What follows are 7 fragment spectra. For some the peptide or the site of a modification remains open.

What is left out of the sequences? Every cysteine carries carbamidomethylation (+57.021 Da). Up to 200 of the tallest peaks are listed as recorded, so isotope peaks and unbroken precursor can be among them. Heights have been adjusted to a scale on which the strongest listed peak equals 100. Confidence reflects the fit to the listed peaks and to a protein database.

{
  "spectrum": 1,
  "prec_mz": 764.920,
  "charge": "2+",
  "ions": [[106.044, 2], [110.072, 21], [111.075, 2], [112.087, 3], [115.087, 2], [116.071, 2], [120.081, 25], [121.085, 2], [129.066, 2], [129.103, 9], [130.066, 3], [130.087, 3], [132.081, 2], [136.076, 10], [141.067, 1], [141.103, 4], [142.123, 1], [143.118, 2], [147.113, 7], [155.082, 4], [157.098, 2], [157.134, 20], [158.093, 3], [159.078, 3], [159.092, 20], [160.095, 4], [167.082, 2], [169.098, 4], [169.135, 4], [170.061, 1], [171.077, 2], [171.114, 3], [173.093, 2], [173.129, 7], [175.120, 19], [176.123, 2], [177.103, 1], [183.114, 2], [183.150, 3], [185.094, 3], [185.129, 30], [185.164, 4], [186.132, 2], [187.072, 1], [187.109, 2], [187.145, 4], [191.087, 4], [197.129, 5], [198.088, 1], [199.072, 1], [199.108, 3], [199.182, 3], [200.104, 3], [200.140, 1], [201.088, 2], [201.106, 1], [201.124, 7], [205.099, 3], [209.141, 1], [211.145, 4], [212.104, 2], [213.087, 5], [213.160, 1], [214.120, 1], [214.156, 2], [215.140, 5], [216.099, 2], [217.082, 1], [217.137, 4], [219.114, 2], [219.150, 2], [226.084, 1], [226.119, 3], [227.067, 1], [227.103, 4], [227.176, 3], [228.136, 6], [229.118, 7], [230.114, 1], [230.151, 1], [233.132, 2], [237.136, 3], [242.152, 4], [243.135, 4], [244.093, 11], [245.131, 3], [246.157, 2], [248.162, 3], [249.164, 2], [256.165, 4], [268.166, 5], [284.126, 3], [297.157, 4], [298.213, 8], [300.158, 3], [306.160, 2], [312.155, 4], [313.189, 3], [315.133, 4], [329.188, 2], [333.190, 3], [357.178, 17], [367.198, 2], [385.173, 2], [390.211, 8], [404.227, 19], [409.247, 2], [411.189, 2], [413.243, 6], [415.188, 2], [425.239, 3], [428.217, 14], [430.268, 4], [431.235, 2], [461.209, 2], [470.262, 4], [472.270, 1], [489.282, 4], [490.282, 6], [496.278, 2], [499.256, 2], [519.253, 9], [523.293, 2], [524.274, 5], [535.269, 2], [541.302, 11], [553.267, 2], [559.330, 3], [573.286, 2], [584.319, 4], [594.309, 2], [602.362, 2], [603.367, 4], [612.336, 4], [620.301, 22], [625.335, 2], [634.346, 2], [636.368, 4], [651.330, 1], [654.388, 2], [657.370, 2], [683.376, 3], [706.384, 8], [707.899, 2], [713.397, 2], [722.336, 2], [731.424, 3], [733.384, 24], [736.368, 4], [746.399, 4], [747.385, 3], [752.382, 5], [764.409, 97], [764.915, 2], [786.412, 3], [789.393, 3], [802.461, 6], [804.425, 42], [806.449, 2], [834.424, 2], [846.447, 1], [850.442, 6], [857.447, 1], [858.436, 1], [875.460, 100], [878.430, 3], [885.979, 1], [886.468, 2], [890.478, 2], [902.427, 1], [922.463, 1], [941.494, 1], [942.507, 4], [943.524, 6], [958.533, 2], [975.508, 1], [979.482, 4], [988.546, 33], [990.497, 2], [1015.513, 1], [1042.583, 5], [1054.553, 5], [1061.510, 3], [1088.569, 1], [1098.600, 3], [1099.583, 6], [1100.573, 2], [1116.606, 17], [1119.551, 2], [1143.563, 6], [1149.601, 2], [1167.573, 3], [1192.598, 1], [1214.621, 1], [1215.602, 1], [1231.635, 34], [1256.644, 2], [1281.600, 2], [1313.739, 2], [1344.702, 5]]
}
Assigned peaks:
y1 +R: 175.120
y2 +A: 246.157
y3 +S: 333.190
y4 +A: 404.227
y5 +D: 519.253
y6 +T: 620.301
y7 +L: 733.384
y7(2+): 367.198
y8 +A: 804.425
y9 +A: 875.460
y10 +I: 988.546
y11 +Q: 1116.606
y12 +D: 1231.635
y13 +I: 1344.702
b2 +AL: 185.129
b3 +I: 298.213
b4 +D: 413.243
b5 +Q: 541.302
b6 +I: 654.388
y1-NH3: 158.093
y8-H2O: 786.412
y9-H2O: 857.447
y9-NH3: 858.436
y11-H2O: 1098.600
y11-NH3: 1099.583
b5-H2O: 523.293
b5-NH3: 524.274
b6-H2O: 636.368
a2: 157.134
internal AS-H2O: 141.067
internal AS: 159.078
internal DA: 187.072
internal LT-CO: 187.145
internal LT-H2O: 197.129
internal TD-H2O: 199.072
internal LI-CO: 199.182
internal ID-CO: 201.124
internal ASA-H2O: 212.104
internal QI-CO: 214.156
internal LT: 215.140
internal DQ-CO: 216.099
internal TD: 217.082
internal LI: 227.176
internal ID: 229.118
internal ASA: 230.114
internal QI: 242.152
internal DQ: 244.093
internal IAA: 256.165
internal QIA: 313.189
internal IDQ: 357.178
internal DQIA: 428.217
internal LIDQ: 470.262
imm R-NH3: 112.087
y1+i: 176.123
b2+i: 186.132
Likeliest peptide: ALIDQIAALTDASAR
Confidence in the match: near certain
Other contenders: none

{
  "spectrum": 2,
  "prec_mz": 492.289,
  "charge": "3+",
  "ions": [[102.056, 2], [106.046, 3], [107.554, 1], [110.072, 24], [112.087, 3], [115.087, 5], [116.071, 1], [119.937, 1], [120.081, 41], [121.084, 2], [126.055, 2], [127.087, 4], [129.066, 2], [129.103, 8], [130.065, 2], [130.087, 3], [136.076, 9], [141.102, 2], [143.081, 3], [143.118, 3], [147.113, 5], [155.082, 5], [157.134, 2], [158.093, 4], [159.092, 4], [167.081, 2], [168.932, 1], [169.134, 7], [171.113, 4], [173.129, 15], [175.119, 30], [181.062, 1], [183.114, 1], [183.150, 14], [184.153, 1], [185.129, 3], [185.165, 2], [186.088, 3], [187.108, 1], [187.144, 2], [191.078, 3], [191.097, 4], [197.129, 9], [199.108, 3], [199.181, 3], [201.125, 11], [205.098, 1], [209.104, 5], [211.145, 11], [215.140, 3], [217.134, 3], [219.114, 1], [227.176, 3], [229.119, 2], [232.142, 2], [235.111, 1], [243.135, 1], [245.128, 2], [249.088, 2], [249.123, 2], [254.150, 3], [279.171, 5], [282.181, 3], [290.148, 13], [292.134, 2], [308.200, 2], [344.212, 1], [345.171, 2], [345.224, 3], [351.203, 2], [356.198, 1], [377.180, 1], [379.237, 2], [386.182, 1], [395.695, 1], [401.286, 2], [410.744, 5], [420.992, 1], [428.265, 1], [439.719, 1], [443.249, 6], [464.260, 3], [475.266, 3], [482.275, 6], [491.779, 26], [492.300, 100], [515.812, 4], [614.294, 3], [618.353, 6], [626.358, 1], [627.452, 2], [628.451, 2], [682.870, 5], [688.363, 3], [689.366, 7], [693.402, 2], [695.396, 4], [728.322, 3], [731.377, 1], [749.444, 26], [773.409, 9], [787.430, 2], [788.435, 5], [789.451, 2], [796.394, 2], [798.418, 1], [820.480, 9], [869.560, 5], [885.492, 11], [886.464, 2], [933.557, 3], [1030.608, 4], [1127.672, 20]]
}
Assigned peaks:
y1 +R: 175.119
y3 +AV: 345.224
y7: 749.444
y8 +A: 820.480
y8(2+): 410.744
y9 +L: 933.557
y10 +P: 1030.608
y10(2+): 515.812
y11 +P: 1127.672
b2 +SL: 201.125
y1-NH3: 158.093
b2-H2O: 183.114
a2: 173.129
internal PG-CO: 127.087
internal GL-CO: 143.118
internal PG: 155.082
internal LA-CO: 157.134
internal GL: 171.113
internal PL-CO: 183.150
internal LA: 185.129
internal HA: 209.104
internal PL: 211.145
internal FP-CO: 217.134
internal FP: 245.128
internal PLA: 282.181
internal PPL: 308.200
internal PPLA: 379.237
imm H: 110.072
imm R-NH3: 112.087
imm F: 120.081
imm F+i: 121.084
internal PL-CO+i: 184.153
Likeliest peptide: SLFPPLAPGLHAVR
Confidence in the match: near certain
Other contenders: none

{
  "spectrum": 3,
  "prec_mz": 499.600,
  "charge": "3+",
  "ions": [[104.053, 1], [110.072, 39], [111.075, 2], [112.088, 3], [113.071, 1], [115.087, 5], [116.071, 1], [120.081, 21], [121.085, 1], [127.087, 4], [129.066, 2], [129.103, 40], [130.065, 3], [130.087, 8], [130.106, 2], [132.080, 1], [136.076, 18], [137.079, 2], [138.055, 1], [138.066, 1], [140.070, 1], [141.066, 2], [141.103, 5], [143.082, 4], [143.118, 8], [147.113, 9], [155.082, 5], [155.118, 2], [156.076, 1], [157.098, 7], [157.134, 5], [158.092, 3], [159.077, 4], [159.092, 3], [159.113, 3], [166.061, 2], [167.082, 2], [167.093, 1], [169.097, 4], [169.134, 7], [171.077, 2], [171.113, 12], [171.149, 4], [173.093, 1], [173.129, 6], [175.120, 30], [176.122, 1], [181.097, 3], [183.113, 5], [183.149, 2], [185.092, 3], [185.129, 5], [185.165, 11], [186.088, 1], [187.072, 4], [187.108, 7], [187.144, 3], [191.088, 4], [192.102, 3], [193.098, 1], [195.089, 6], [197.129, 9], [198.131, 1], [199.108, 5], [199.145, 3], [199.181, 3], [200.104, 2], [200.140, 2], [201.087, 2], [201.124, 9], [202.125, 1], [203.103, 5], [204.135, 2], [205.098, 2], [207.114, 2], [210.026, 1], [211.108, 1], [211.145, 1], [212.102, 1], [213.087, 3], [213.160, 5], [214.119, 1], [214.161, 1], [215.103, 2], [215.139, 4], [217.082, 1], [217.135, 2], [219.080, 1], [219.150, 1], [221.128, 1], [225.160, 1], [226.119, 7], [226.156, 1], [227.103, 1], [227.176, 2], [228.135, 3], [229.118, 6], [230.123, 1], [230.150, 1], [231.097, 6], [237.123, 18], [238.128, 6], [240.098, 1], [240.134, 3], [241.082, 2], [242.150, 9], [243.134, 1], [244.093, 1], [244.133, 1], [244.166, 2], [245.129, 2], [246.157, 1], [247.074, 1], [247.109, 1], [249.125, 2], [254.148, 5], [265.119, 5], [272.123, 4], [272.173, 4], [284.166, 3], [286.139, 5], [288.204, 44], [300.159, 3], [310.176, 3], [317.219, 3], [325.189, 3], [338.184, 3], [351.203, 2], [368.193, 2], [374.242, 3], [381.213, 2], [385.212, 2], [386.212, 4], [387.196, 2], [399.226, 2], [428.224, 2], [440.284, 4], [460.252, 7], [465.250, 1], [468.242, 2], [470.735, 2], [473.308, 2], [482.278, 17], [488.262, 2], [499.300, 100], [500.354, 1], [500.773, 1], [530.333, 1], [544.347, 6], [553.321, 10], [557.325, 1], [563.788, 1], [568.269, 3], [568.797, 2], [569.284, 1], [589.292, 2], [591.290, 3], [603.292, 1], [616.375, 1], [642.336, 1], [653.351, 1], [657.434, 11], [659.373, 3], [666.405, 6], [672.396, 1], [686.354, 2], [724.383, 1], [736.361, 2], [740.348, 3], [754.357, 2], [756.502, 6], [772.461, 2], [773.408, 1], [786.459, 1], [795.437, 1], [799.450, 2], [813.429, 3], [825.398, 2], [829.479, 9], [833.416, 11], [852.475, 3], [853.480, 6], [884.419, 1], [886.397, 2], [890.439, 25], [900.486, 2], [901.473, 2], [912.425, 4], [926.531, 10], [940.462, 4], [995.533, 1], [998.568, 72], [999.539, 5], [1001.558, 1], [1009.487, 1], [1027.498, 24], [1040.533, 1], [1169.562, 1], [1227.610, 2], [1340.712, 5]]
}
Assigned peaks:
y1 +R: 175.120
y4 +GLD: 460.252
y5 +E: 589.292
y6 +F: 736.361
y7 +P: 833.416
y8 +G: 890.439
y9 +H: 1027.498
y10(2+) +V: 563.788
y11 +T: 1227.610
b2 +GV: 157.098
y1-NH3: 158.092
y9-H2O: 1009.487
a2: 129.103
internal GLD: 286.139
internal EGL: 300.159
internal TVH: 338.184
imm H: 110.072
imm R-NH3: 112.088
imm F: 120.081
imm H+i: 111.075
imm F+i: 121.085
a2+i: 130.106
y1+i: 176.122
Likeliest peptide: GVITVHGPFEGLDR
Confidence in the match: near certain
Other contenders: none

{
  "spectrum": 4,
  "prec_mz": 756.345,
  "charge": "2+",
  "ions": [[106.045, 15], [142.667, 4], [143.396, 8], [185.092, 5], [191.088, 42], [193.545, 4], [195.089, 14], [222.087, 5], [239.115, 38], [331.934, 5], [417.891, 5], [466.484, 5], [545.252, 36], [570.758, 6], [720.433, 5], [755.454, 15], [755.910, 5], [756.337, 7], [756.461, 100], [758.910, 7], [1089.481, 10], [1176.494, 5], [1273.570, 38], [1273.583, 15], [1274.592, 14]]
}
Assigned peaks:
y12: 1089.481
y12(2+): 545.252
y14 +PS: 1273.583
b2 +TH: 239.115
y14+i: 1274.592
Likeliest peptide: THPSPGSSSGSPGNSR
Confidence in the match: toss-up
Other contenders: none

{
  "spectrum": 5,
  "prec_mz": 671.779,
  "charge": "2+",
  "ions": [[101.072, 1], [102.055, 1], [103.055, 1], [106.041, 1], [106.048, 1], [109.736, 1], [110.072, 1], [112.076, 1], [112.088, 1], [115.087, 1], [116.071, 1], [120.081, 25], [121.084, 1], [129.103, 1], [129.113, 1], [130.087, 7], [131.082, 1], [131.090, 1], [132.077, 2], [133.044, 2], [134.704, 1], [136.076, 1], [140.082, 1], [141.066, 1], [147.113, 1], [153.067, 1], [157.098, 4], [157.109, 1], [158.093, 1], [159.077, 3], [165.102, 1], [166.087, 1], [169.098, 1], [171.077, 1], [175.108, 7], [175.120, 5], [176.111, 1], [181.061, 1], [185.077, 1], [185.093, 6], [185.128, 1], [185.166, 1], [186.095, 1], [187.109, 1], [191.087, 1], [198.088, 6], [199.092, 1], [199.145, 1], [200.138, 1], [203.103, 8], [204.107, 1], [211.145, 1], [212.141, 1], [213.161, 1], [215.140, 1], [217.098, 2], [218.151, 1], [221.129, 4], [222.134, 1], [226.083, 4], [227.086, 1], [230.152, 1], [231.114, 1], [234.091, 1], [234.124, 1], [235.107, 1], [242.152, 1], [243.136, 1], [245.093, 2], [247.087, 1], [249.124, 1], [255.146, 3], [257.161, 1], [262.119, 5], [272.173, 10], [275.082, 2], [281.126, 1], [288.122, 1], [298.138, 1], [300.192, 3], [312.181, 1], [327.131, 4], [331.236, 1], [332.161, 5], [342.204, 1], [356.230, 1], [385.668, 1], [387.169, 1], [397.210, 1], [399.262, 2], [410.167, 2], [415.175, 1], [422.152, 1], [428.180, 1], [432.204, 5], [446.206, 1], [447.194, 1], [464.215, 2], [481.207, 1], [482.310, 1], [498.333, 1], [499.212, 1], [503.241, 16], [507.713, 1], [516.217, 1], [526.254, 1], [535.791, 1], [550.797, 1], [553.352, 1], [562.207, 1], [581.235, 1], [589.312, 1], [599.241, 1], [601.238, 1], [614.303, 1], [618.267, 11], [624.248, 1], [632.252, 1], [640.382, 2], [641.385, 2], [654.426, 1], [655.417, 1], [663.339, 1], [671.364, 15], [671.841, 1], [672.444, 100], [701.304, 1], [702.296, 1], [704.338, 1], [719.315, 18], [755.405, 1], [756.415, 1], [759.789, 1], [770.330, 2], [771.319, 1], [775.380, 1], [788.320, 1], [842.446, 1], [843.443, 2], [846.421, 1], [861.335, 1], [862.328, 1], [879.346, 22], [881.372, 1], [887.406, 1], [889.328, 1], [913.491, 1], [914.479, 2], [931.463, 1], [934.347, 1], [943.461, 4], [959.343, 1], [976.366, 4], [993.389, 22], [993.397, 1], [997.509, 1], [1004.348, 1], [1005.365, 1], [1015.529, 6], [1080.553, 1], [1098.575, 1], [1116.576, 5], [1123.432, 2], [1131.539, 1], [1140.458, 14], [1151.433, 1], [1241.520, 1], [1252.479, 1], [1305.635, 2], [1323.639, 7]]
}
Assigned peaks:
y1 +R: 175.120
y2 +P: 272.173
y3 +C: 432.204
y4 +A: 503.241
y5 +D: 618.267
y6 +T: 719.315
y7 +C: 879.346
y8 +N: 993.389
y9 +F: 1140.458
b2 +TT: 203.103
b4 +FN: 464.215
b5 +C: 624.248
y1-H2O: 157.109
y1-NH3: 158.093
y2-NH3: 255.146
y3-NH3: 415.175
y5-NH3: 601.238
y6-H2O: 701.304
y7-H2O: 861.335
y7-NH3: 862.328
y8-NH3: 976.366
y9-NH3: 1123.432
b2-H2O: 185.093
b3-H2O: 332.161
b4-H2O: 446.206
a2: 175.108
internal TF-CO: 221.129
internal TF-H2O: 231.114
internal FN-CO: 234.124
internal NC-CO: 247.087
internal TF: 249.124
internal FN: 262.119
internal NC: 275.082
internal TDA: 288.122
internal FNC: 422.152
imm R-NH3: 112.088
imm F: 120.081
imm R: 129.113
imm C(cam): 133.044
imm F+i: 121.084
a2+i: 176.111
b2-H2O+i: 186.095
b2+i: 204.107
internal TF-CO+i: 222.134
Likeliest peptide: TTFNCTDACPR
Confidence in the match: near certain
Other contenders: none

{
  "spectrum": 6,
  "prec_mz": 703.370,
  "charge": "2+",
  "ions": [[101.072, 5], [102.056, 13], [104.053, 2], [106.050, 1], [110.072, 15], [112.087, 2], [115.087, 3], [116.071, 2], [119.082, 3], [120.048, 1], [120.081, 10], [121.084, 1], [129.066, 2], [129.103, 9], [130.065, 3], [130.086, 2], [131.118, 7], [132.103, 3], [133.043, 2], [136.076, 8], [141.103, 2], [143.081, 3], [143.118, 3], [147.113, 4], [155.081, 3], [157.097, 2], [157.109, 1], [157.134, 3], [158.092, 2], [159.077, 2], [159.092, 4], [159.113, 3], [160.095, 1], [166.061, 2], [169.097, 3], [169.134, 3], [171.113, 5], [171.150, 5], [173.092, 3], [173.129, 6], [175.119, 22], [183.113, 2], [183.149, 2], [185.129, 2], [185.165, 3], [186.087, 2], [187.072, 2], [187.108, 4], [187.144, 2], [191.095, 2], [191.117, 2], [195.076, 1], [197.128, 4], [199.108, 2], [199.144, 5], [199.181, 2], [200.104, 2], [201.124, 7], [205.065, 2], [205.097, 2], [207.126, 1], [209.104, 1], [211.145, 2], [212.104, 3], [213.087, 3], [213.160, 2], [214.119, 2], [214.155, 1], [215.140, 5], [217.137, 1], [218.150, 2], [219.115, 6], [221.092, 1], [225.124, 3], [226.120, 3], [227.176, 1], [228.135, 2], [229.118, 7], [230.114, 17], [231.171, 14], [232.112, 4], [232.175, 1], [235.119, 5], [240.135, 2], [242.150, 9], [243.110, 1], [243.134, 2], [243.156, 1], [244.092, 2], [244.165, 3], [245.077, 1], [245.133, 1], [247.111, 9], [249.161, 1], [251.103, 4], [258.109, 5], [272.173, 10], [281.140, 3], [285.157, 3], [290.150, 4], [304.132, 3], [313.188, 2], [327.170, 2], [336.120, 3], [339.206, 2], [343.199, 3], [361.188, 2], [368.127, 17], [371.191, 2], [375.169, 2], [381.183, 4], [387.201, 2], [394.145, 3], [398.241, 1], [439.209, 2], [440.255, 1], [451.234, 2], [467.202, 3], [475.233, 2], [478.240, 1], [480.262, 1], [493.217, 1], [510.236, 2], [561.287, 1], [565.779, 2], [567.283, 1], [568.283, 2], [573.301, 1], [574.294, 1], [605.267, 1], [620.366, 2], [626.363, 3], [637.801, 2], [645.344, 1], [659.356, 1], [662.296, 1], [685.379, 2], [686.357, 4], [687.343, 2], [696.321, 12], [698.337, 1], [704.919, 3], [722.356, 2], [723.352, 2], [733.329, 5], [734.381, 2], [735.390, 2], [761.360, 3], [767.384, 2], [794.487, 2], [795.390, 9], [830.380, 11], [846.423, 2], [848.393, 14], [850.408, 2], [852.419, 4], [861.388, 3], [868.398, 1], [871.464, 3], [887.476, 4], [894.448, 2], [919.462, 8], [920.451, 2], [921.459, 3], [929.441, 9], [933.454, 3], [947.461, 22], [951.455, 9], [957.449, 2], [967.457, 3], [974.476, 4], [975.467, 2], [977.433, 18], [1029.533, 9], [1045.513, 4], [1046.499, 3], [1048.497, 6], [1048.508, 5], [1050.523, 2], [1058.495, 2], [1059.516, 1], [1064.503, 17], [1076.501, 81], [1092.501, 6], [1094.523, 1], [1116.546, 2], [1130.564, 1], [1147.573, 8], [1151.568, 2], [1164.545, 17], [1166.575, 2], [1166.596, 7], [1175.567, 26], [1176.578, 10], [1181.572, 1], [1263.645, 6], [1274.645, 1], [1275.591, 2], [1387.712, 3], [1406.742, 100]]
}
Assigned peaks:
y1 +I: 132.103
y2 +V: 231.171
b2 +VS: 187.108
b5 +GHP: 478.240
b8 +PGE: 761.360
b9 +S: 848.393
b10 +V: 947.461
b11 +E: 1076.501
b12 +V: 1175.567
b13 +V: 1274.645
y2-H2O: 213.160
b2-H2O: 169.097
b3-H2O: 226.120
b9-H2O: 830.380
b10-H2O: 929.441
b11-H2O: 1058.495
a2: 159.113
a10: 919.462
a11: 1048.508
a12: 1147.573
internal PPGESV: 567.283
imm E: 102.056
imm H: 110.072
y2+i: 232.175
b12+i: 1176.578
Likeliest peptide: VSGHPPGESVEVVI
Confidence in the match: near certain
Other contenders: none

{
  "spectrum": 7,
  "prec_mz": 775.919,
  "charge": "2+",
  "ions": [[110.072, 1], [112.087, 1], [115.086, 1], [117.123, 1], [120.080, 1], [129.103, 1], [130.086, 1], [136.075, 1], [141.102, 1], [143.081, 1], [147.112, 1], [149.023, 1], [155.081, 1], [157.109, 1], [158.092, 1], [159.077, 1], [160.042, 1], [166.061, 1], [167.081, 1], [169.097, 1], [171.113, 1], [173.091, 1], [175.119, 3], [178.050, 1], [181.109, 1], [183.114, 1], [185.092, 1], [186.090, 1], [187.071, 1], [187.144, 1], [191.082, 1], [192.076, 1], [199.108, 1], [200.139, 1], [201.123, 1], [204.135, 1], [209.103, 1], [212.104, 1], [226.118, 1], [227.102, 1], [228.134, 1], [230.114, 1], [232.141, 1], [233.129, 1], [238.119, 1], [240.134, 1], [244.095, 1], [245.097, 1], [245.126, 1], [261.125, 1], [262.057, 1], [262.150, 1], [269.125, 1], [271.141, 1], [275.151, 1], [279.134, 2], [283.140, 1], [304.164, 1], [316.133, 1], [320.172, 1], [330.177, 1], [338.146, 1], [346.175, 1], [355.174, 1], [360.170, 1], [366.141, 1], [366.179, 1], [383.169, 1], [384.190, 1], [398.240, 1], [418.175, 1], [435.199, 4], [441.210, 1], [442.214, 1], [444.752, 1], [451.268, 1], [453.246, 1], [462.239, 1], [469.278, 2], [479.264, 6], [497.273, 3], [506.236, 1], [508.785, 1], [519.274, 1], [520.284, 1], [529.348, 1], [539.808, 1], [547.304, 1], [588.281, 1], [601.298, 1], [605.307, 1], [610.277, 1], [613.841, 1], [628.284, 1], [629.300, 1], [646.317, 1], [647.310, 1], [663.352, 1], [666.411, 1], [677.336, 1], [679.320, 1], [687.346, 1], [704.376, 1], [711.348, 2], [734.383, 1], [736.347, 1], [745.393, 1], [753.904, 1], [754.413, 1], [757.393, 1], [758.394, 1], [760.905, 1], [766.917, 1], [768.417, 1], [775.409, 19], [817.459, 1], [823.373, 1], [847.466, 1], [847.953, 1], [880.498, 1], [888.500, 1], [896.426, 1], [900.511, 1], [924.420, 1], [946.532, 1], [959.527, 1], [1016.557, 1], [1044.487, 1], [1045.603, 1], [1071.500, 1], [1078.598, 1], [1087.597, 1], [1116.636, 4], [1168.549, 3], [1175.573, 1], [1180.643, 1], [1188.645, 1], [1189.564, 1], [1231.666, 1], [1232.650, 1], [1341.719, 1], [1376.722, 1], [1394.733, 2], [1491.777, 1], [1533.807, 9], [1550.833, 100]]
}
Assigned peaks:
y1 +R: 175.119
y2 +S: 262.150
y7: 663.352
y8 +A: 734.383
y9 +I: 847.466
y10 +V: 946.532
y11 +V: 1045.603
y12 +A: 1116.636
y13 +D: 1231.666
y14 +Y: 1394.733
b2 +RY: 320.172
b3 +D: 435.199
b4 +A: 506.236
b5 +V: 605.307
b6 +V: 704.376
b7 +I: 817.459
b8 +A: 888.500
b8(2+): 444.752
b9 +A: 959.527
b10 +G: 1016.557
b10(2+): 508.785
b11 +A: 1087.597
b12 +T: 1188.645
b14 +TS: 1376.722
y1-H2O: 157.109
y1-NH3: 158.092
y2-NH3: 245.126
y3-NH3: 346.175
y7-NH3: 646.317
b3-NH3: 418.175
b5-NH3: 588.281
b6-NH3: 687.346
precursor-H2O(2+): 766.917
precursor: 1550.833
imm R-NH3: 112.087
imm Y: 136.075
Likeliest peptide: RYDAVVIAAGATTSR
Confidence in the match: toss-up
Other contenders: none

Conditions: Organism(s): Streptomyces rimosus subsp. rimosus. The enzyme used for digestion was trypsin. Acquisition was done on Q Exactive HF. Peaks come from MaxQuant's processed lists, in which most multiply charged fragments are given as 1+.